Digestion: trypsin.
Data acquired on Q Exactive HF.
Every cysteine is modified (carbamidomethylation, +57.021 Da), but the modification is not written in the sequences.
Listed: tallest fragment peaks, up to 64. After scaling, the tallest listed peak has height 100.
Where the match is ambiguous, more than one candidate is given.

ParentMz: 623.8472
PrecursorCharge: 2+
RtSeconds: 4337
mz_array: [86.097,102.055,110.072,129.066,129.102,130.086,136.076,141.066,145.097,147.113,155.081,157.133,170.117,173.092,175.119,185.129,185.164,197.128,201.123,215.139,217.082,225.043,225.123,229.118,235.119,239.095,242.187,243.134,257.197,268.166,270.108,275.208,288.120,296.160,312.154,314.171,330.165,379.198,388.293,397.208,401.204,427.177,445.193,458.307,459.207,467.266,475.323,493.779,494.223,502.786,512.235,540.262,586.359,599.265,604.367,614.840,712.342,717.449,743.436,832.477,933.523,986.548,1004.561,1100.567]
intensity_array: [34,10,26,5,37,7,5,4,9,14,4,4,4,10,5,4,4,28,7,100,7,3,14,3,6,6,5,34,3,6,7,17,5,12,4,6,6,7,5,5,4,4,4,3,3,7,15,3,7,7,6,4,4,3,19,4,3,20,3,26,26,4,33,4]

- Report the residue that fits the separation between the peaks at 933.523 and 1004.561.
  gap=71.038; residue=alanine (A); residue mass=71.037

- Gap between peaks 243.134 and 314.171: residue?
  The observed gap, 71.037, agrees with the residue mass of alanine (A), 71.037.

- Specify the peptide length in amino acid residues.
  Residues: 11.

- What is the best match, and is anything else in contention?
  ELATDIESLKK (very strong)

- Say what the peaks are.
  147.113 y1, 275.208 y2, 388.293 y3, 475.323 y4, 604.367 y5, 717.449 y6, 832.477 y7, 933.523 y8, 467.266 y8++, 1004.561 y9, 502.786 y9++, 243.134 b2, 314.171 b3, 129.102 y1-H2O, 130.086 y1-NH3, 257.197 y2-H2O, 586.359 y5-H2O, 986.548 y9-H2O, 493.779 y9-H2O++, 225.123 b2-H2O, 296.160 b3-H2O, 397.208 b4-H2O, 512.235 b5-H2O, 102.055 a1, 215.139 a2, 614.840 precursor-H2O++, 145.097 int(AT-CO), 155.081 int(AT-H2O), 157.133 int(LA-CO), 173.092 int(AT), 185.129 int(LA), 201.123 int(SL), 217.082 int(TD), 229.118 int(DI), 242.187 int(LK), 270.108 int(ATD-H2O), 288.120 int(ATD), 312.154 int(TDI-H2O), 330.165 int(TDI), 401.204 int(LATD), 445.193 int(DIES), 459.207 int(TDIE), 86.097 L/I immonium